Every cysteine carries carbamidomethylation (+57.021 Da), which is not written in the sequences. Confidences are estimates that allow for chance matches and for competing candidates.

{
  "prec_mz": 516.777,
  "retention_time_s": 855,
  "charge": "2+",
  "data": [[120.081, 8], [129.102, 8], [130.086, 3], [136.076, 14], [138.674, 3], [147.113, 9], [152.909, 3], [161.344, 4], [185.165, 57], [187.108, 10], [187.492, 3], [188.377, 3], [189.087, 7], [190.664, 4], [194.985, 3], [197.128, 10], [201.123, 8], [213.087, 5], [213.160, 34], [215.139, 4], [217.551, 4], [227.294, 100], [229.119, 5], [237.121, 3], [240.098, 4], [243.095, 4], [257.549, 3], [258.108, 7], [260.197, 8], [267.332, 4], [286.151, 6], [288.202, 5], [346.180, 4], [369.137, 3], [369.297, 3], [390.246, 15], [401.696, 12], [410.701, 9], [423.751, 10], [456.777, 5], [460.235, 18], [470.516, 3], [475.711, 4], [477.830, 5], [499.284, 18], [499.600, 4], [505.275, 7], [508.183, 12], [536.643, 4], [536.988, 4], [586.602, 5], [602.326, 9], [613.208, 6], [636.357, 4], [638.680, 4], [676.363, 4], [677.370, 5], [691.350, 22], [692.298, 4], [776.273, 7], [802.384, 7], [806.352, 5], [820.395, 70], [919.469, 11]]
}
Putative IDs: {"IVEWDSRK": "firm"}
Mods: none
Formula: C46H73N13O14
Cleavages seen: 6 of 7
Source protein: CD48 antigen (CD48, P09326)
Organism: Homo sapiens
Neutral mass: 1031.539 Da
Stretches of unproven order: S6-R7
Marked peaks:
  820.395 y(6)
  185.165 a(2)
  213.160 b(2)
  691.350 y(5)
  460.235 y(7)^2+
  390.246 y(3)
  401.696 y(6)-H2O^2+
  919.469 y(7)
  147.113 y(1)
  410.701 y(6)^2+
  129.102 y(1)-H2O
  201.123 int VE-CO
  802.384 y(6)-H2O
  505.275 y(4)
  229.119 int VE
  346.180 y(5)^2+
  130.086 y(1)-NH3

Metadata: The sample analysed here came from Homo sapiens. Digestion of the proteins employed trypsin. The measurements used Orbitrap Exploris 480 as the mass spectrometer and HCD for fragmentation.